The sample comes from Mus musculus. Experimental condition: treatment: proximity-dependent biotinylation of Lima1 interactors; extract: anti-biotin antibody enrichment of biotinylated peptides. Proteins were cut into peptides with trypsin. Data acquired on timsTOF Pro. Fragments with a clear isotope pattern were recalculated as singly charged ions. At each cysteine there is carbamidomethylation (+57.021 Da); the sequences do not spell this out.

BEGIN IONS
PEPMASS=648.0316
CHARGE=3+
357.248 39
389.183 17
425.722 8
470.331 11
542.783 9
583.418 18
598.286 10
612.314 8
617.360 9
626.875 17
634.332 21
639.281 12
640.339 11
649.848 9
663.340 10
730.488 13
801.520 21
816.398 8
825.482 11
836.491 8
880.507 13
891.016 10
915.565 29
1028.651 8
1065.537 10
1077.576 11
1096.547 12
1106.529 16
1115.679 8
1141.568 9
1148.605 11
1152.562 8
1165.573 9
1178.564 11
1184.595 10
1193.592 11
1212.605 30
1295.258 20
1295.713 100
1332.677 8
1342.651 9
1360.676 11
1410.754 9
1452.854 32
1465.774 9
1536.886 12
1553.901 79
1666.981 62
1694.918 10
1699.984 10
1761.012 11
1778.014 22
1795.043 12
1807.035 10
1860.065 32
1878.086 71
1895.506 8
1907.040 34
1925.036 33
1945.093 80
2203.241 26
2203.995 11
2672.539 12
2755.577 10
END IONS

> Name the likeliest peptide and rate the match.
M(ox)QITSLHSLNAFLLPIK
Chance of being right: 99%

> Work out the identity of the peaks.
m/z 1553.90: y_14
m/z 1666.98: y_15
m/z 357.25: y_3
m/z 1452.85: y_13
m/z 1212.61: b_11
m/z 915.57: y_8
m/z 1778.01: y_16-NH3
m/z 801.52: y_7
m/z 583.42: y_5
m/z 626.88: y_11++
m/z 389.18: b_3
m/z 730.49: y_6
m/z 1536.89: y_14-NH3
m/z 1795.04: y_16
m/z 470.33: y_4
m/z 1148.61: b_11-CH4SO
m/z 825.48: y_15-NH3++
m/z 598.29: b_11-NH3++
m/z 1342.65: b_12-NH3
m/z 1141.57: b_10
m/z 1115.68: y_10
m/z 1028.65: y_9

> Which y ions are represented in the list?
y3, y4, y5, y6, y7, y8, y9, y10, y11, y13, y14, y15 and y16.